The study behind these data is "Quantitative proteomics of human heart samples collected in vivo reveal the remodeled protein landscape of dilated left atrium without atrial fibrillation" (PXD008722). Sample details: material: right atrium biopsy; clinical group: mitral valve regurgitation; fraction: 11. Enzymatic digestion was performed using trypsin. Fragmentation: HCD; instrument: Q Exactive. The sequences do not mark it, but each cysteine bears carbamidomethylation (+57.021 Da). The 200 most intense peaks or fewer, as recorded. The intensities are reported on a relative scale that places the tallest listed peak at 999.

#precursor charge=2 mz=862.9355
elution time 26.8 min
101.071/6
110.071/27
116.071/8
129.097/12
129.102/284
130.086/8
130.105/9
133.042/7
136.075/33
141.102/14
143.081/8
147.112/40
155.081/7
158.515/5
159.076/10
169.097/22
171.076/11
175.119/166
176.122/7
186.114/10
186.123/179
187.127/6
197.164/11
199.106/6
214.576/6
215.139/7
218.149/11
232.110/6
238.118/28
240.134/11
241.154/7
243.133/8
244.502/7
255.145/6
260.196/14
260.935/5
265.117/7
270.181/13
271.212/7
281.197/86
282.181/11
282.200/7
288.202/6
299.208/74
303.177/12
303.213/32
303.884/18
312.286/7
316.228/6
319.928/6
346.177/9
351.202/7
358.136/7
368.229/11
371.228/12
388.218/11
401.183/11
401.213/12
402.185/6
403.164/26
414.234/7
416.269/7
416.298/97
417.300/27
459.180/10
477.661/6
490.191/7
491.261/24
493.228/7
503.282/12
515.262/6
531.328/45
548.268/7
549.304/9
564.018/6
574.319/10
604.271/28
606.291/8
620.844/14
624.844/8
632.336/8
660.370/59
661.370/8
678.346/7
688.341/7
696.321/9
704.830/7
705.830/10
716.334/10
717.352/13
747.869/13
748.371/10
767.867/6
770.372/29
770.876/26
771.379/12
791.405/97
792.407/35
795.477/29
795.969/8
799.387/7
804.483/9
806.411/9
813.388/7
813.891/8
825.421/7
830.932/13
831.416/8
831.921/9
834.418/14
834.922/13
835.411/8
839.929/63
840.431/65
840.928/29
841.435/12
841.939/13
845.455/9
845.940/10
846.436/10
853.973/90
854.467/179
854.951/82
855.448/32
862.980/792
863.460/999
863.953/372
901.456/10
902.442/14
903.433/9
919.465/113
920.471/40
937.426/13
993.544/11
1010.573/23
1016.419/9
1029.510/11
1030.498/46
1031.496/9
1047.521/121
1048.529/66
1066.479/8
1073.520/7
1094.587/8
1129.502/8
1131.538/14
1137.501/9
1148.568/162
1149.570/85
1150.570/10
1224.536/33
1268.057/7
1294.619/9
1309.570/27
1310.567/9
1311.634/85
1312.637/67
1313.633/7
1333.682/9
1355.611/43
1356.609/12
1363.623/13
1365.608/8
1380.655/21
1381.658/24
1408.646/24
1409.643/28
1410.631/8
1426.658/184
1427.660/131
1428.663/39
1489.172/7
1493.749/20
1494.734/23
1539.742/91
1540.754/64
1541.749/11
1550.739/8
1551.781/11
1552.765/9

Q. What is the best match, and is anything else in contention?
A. GKLS[Formyl]YTQQMEDLKR
Estimated probability: 90%

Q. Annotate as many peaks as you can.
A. 175.12 [y1], 303.21 [y2], 416.30 [y3], 531.33 [y4], 660.37 [y5], 791.41 [y6], 919.47 [y7], 1047.52 [y8], 1148.57 [y9], 1311.63 [y10], 1426.66 [y11], 1539.74 [y12], 770.37 [y12(2+)], 834.42 [y13(2+)], 186.12 [b2], 299.21 [b3], 414.23 [b4], 678.35 [b6], 806.41 [b7], 1309.57 [b11], 1550.74 [b13], 901.46 [y7-H2O], 902.44 [y7-NH3], 1029.51 [y8-H2O], 1030.50 [y8-NH3], 515.26 [y8-H2O(2+)], 1131.54 [y9-NH3], 1294.62 [y10-NH3], 1408.65 [y11-H2O], 1409.64 [y11-NH3], 704.83 [y11-H2O(2+)], 825.42 [y13-H2O(2+)], 169.10 [b2-NH3], 281.20 [b3-H2O], 282.18 [b3-NH3], 271.21 [a3], 265.12 [YT internal], 493.23 [LS[Formyl]YT internal], 101.07 [Imm-Q], 136.08 [Imm-Y], 176.12 [y1+i], 187.13 [b2+i], 282.20 [b3-H2O+i], 417.30 [y3+i], 661.37 [y5+i], 770.88 [y12(2+)+i], 771.38 [y12(2+)+2i], 792.41 [y6+i], 834.92 [y13(2+)+i], 920.47 [y7+i], 1031.50 [y8-NH3+i], 1048.53 [y8+i], 1149.57 [y9+i], 1150.57 [y9+2i], 1310.57 [b11+i], 1312.64 [y10+i], 1313.63 [y10+2i], 1427.66 [y11+i], 1428.66 [y11+2i], 1540.75 [y12+i], 1541.75 [y12+2i]

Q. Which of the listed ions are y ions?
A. y1, y2, y3, y4, y5, y6, y7, y8, y9, y10, y11, y12 and y13.